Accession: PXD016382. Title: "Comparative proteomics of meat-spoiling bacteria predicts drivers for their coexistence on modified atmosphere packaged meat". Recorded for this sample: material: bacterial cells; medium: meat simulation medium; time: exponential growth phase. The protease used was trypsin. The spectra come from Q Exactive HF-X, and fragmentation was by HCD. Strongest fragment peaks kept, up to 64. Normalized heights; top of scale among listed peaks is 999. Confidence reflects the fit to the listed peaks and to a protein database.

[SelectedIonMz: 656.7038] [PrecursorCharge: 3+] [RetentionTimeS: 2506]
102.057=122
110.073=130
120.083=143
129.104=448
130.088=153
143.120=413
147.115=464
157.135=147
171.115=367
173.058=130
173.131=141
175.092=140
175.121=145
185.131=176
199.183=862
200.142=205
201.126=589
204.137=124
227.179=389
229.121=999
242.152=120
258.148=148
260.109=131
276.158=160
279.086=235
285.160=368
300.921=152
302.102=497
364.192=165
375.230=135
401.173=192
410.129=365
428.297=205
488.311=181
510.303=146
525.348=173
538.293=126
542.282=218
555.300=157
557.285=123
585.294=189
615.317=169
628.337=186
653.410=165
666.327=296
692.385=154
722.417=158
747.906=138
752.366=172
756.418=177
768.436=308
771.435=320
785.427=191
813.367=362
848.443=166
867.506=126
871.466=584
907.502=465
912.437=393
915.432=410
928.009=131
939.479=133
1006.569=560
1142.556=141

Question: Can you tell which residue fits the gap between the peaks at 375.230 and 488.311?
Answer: gap=113.081; residue=leucine or isoleucine (L/I); residue mass=113.084

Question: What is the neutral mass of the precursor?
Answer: 1967.090 Da, the result of (m/z minus 1.00728) times 3.

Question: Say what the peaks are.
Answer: 147.115 (y1), 276.158 (y2), 375.230 (y3), 488.311 (y4), 771.435 (y7), 692.385 (y13^2+), 756.418 (y14^2+), 871.466 (y16^2+), 928.009 (y17^2+), 227.179 (b2), 129.104 (y1-18), 130.088 (y1-17), 258.148 (y2-18), 747.906 (y14-17^2+), 199.183 (a2), 102.057 (immonium E)

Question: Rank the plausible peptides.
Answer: ILTEQALNEGKPAN[Deamidated]IVEK
Reliability: 0.95

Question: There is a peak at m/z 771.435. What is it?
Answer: For m/z 771.435, the assignment is y7: the last 7 residues (PANIVEK), charge 1+.

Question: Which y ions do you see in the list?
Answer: y1, y2, y3, y4, y7, y13, y14, y16 and y17.

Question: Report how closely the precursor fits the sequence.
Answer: Theory gives m/z 656.6931; the error is then +16.3 ppm.